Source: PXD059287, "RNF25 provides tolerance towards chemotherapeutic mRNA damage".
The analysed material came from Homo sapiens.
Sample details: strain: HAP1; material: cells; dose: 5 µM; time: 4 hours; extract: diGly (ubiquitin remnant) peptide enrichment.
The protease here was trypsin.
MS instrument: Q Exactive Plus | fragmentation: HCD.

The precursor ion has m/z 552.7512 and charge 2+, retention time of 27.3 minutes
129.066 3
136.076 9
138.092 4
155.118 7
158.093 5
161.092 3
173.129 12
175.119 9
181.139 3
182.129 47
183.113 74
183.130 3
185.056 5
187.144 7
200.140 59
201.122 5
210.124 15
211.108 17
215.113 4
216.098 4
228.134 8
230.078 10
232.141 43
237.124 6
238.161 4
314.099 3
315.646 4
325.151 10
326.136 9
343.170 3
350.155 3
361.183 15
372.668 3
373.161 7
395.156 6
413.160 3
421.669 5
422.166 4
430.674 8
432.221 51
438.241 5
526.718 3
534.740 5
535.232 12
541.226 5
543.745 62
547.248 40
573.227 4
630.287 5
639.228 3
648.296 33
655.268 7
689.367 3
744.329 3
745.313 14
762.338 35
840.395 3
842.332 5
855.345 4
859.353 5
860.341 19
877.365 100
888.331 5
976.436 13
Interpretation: QVDNTDAEGR, high, 99%
Molecular formula: C42H69N15O20 | Error: +3.2 ppm | Protein: Cytosol aminopeptidase (LAP3, P28838) | Position in protein: 359-368 | Taxon: Homo sapiens | Observed mass: 1103.488 Da | Specificity: one end was not made by the enzyme | Residues the ladder does not order: none
Assigned peaks:
175.119 → y1
232.141 → y2
361.183 → y3
432.221 → y4
547.248 → y5
648.296 → y6
762.338 → y7
877.365 → y8
976.436 → y9
228.134 → b2
158.093 → y1-NH3
215.113 → y2-NH3
343.170 → y3-H2O
630.287 → y6-H2O
315.646 → y6-H2O²⁺
745.313 → y7-NH3
372.668 → y7-H2O²⁺
373.161 → y7-NH3²⁺
859.353 → y8-H2O
860.341 → y8-NH3
430.674 → y8-NH3²⁺
210.124 → b2-H2O
211.108 → b2-NH3
325.151 → b3-H2O
326.136 → b3-NH3
541.226 → b5-NH3
655.268 → b6-H2O
855.345 → b8-H2O
200.140 → a2
543.745 → precursor-H2O²⁺
216.098 → internal-NT
230.078 → internal-DN